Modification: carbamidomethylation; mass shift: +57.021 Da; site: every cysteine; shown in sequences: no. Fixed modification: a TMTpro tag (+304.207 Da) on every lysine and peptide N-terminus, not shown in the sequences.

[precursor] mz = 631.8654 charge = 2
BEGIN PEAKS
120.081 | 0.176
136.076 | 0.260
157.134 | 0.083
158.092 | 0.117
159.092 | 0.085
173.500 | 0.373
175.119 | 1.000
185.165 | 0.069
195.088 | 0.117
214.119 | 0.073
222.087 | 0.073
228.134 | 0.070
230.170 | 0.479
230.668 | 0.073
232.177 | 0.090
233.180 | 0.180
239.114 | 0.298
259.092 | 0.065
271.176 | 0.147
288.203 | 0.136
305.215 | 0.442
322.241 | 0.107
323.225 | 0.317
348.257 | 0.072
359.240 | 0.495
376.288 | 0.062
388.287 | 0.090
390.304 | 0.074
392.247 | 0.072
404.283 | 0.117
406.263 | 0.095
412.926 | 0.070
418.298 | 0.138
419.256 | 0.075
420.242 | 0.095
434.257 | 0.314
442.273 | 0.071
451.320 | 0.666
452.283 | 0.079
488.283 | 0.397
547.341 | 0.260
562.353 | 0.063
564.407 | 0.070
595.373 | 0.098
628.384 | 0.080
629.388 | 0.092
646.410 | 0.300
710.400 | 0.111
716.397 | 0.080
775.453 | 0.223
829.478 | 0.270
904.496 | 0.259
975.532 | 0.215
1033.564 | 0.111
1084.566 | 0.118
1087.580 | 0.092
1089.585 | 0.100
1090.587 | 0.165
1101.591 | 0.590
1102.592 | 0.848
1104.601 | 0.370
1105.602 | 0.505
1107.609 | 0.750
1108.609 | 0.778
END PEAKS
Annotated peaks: 158.09: y1-NH3 | 175.12: y1 | 271.18: y2-NH3 | 288.20: y2 | 305.22: tag ion | 359.24: y3 | 406.26: a1 | 434.26: b1 | 488.28: y4 | 547.34: b2 | 646.41: b3 | 716.40: y6 | 775.45: b4 | 829.48: y7 | 904.50: b5 | 975.53: b6
Interpretation: EIVEEAIR 0.99
Mods: only the fixed ones; Chemical formula: C49[13C]7H96N12[15N]2O18; Bonds covered: 7 of 7; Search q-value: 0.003; Source protein: Nuclear restricted protein in brain (Enc1, A0A8I5Y5L9); Location: 264-271; Taxon: Rattus norvegicus; Precursor neutral mass: 1261.716 Da; Residues whose order the peaks leave open: none

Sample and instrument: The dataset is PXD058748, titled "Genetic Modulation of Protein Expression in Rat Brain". Sampled organism(s): Rattus norvegicus. The sample: material: whole brain. Digestion of the proteins employed trypsin. Instrument used: Orbitrap Fusion. Fragmentation used: HCD.